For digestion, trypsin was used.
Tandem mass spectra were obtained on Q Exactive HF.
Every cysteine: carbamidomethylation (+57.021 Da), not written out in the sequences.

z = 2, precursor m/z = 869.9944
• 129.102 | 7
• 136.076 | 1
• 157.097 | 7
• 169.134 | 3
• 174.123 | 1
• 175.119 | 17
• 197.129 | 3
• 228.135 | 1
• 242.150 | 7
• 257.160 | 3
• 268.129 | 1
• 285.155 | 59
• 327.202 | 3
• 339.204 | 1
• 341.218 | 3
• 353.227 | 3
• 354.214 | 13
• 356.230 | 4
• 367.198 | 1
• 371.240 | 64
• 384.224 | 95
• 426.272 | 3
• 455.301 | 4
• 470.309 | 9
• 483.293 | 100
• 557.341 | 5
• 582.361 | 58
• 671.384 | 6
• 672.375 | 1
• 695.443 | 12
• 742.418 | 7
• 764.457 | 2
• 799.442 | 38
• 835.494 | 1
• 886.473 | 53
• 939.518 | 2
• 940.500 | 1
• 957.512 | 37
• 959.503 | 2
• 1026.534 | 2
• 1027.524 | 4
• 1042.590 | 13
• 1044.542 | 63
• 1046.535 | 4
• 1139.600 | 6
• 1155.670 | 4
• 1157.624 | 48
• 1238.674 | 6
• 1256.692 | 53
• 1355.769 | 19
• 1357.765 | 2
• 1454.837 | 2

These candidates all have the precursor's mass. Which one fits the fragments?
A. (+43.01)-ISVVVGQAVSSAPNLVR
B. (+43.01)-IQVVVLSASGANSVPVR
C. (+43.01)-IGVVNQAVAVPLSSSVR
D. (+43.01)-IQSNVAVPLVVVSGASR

B ((+43.01)-IQVVVLSASGANSVPVR). Matched b and y ions stand at 3 for A, 20 for B, 2 for C and 4 for D.

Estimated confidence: 90%
What each peak is:
| m/z | ion |
|---|---|
| 175.119 | y1 |
| 371.240 | y3 |
| 470.309 | y4 |
| 557.341 | y5 |
| 671.384 | y6 |
| 742.418 | y7 |
| 799.442 | y8 |
| 886.473 | y9 |
| 957.512 | y10 |
| 1044.542 | y11 |
| 1157.624 | y12 |
| 1256.692 | y13 |
| 1355.769 | y14 |
| 1454.837 | y15 |
| 157.097 | b1 |
| 285.155 | b2 |
| 384.224 | b3 |
| 483.293 | b4 |
| 582.361 | b5 |
| 695.443 | b6 |
| 353.227 | y3-H2O |
| 354.214 | y3-NH3 |
| 1026.534 | y11-H2O |
| 1027.524 | y11-NH3 |
| 1238.674 | y13-H2O |
| 268.129 | b2-NH3 |
| 367.198 | b3-NH3 |
| 129.102 | a1 |
| 257.160 | a2 |
| 356.230 | a3 |
| 455.301 | a4 |
| 169.134 | int(VP-CO) |
| 197.129 | int(VP) |
| 228.135 | int(QV) |
| 327.202 | int(QVV) |
| 426.272 | int(QVVV) |